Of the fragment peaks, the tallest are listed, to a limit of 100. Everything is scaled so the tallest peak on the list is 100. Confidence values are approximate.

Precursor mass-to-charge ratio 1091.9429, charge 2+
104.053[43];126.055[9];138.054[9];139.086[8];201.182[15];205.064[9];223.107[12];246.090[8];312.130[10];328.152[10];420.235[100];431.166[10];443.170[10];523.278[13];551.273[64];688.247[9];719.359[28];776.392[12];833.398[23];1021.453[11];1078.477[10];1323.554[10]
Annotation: 104.053 (imm M) | 223.107 (y2) | 420.235 (b1) | 523.278 (a2) | 551.273 (b2) | 719.359 (b4) | 776.392 (b5) | 833.398 (b6) | 1021.453 (b8) | 1078.477 (b9) | 1323.554 (b12)
Peptide: (itraq8)-DMPAGGMGGMGGMGGM(ox)GGMGF
Conf.: long shot
Other candidates: (itraq8)-DMPAGGMGGMGGM(ox)GGMGGMGF, long shot; (itraq8)-DMPAGGMGGMGGMGGMGGM(ox)GF, long shot; (itraq8)-DMPAGGMGGM(ox)GGMGGMGGMGF, long shot
Taxon: Ctenopharyngodon idella

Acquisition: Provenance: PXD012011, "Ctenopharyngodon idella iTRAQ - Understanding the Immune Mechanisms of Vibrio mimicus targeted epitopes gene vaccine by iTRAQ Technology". Sample: Ctenopharyngodon idella. Protease used: trypsin. MS used: Q Exactive.